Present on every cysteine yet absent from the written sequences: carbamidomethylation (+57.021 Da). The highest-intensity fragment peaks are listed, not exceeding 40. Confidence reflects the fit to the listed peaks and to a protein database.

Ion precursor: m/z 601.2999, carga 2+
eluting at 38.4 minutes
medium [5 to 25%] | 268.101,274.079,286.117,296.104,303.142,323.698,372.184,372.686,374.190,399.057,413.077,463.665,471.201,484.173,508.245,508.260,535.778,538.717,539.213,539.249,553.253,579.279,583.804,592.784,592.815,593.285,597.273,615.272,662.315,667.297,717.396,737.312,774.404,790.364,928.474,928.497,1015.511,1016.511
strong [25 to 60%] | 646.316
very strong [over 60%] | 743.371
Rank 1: WSGKPPLCEK
P(correct): 0.55
Other possibilities: WSGKPPICEK 0.15
The I/L forms fit the peaks equally well.
Assigned peaks (first sequence): a3 (303.142); y6++ (372.184); y9++ (508.260); b5-NH3 (539.249); p-NH3++ (592.784); p-NH3++ iso1 (593.285); y5 (646.316); y6 (743.371); y8 (928.497); y9 (1015.511); y9 iso1 (1016.511)

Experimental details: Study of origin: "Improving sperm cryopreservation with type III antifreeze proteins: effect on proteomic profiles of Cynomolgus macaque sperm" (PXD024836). For digestion, trypsin was used. Instrument of acquisition: timsTOF Pro.